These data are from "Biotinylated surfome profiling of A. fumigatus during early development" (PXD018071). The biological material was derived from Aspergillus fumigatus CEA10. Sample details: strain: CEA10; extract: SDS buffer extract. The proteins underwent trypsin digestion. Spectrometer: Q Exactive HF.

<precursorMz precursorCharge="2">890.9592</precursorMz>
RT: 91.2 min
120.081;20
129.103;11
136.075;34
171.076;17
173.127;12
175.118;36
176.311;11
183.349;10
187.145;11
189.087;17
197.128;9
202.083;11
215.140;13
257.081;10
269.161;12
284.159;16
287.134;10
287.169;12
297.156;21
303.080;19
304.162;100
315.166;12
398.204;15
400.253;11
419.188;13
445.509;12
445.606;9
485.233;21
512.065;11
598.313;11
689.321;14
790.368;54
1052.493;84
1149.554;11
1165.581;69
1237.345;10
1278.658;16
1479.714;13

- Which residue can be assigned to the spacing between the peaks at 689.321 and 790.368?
  Between the peaks lies a gap of 101.047, matching threonine (T), for which the residue mass is 101.048.

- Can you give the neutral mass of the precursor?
  Subtract 1.00728 from the m/z and multiply the result by 2: 1779.904 Da.

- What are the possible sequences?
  {"STLGGSILYVTGNVDER": "99%"}

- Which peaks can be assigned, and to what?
  136.08 [Y immonium] | 171.08 [b2-H2O] | 175.12 [y1] | 187.15 [int. TL-CO] | 189.09 [b2] | 197.13 [int. TL-H2O] | 202.08 [int. GGS] | 215.14 [int. TL] | 284.16 [b3-H2O] | 287.13 [y2-NH3] | 304.16 [y2] | 315.17 [int. LGGS] | 398.20 [b5-H2O] | 419.19 [y3] | 485.23 [b6-H2O] | 598.31 [b7-H2O] | 689.32 [y6] | 790.37 [y7] | 1052.49 [y9] | 1165.58 [y10] | 1278.66 [y11]

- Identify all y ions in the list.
  y1, y2, y3, y6, y7, y9, y10 and y11.

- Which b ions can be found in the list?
  b2.

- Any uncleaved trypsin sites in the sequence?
  Missed sites: 0.

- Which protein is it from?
  Elongation factor 1-alpha (SUP35, A0A8H4ID25), residues 291 to 307.